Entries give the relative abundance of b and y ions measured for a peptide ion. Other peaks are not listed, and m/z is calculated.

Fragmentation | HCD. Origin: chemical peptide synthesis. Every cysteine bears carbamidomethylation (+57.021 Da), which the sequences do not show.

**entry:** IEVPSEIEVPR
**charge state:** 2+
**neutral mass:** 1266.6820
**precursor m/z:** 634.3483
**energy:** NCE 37
mass,Rel. Int. %,annotation
175.119,9,y1
243.134,88,b2
272.172,15,y2
342.202,2,b3
371.240,15,y3
463.751,11,y8(2+)
500.283,11,y4
613.367,20,y5
655.330,6,b6
742.409,13,y6
829.441,33,y7
926.494,100,y8
1025.563,13,y9
1154.605,3,y10

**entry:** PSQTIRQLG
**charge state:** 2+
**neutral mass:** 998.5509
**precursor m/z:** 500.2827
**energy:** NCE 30
mass,Rel. Int. %,annotation
185.092,25,b2
189.123,5,y2
313.151,9,b3
342.195,3,b6(2+)
406.225,30,b7(2+)
408.240,3,y7(2+)
414.198,6,b4
462.767,12,b8(2+)
473.283,13,y4
586.367,15,y5
683.383,8,b6
687.415,43,y6
811.442,9,b7
815.473,51,y7
902.505,100,y8

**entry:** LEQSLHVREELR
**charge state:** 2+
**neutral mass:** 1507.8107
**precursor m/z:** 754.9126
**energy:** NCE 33
mass,Rel. Int. %,annotation
175.119,48,y1
243.134,7,b2
288.203,100,y2
371.193,4,b3
417.246,13,y3
469.762,6,y7(2+)
526.304,6,y8(2+)
546.288,11,y4
611.315,10,b10(2+)
633.849,69,y10(2+)
698.371,9,y11(2+)
708.367,10,b6
807.436,4,b7
938.517,5,y7
963.537,4,b8
1092.580,13,b9
1221.622,63,b10
1334.706,18,b11

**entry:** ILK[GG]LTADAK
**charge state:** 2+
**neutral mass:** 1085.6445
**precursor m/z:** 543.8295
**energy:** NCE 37
mass,Rel. Int. %,annotation
147.113,27,y1
218.150,83,y2
227.175,13,b2
333.177,19,y3
404.214,27,y4
430.745,8,y7(2+)
469.313,41,b3
487.287,14,y8(2+)
505.262,66,y5
582.397,3,b4
618.346,100,y6
860.484,83,y7
973.568,28,y8

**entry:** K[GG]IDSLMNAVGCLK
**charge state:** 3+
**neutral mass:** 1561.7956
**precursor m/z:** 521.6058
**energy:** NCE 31
mass,Rel. Int. %,annotation
147.113,10,y1
260.197,9,y2
288.662,3,y5(2+)
324.181,1,y6(2+)
356.229,14,b2
381.202,2,y7(2+)
401.710,2,b6(2+)
420.228,5,y3
458.731,3,b7(2+)
471.256,6,b3
477.249,100,y4
494.250,8,b8(2+)
558.288,14,b4
576.317,63,y5
647.354,35,y6
671.372,79,b5
761.397,44,y7
802.413,31,b6
892.438,8,y8
916.456,9,b7
987.493,9,b8
1005.522,2,y9

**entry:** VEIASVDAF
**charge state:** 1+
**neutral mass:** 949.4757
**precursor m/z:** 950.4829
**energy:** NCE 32
mass,Rel. Int. %,annotation
166.086,7,y1
229.118,100,b2
237.123,6,y2
342.202,48,b3
352.150,4,y3
413.239,15,b4
451.219,1,y4
500.271,8,b5
714.367,2,b7

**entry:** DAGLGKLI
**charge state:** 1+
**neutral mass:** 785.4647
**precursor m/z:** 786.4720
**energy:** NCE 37
mass,Rel. Int. %,annotation
187.071,31,b2
244.093,100,b3
245.186,8,y2
357.177,12,b4
373.281,7,y3
414.198,10,b5
430.302,7,y4
542.293,4,b6
600.408,1,y6
655.377,22,b7

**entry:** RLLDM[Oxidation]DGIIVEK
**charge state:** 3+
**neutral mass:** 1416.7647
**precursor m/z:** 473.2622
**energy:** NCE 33
mass,Rel. Int. %,annotation
147.113,43,y1
244.658,3,y4(2+)
270.192,16,b2
276.155,26,y2
323.173,8,b5(2+)
375.224,33,y3
380.687,2,b6(2+)
383.277,28,b3
488.308,41,y4
498.303,100,b4
601.392,9,y5
645.339,13,b5
658.413,22,y6
760.366,4,b6
773.440,13,y7
817.387,21,b7
930.471,5,b8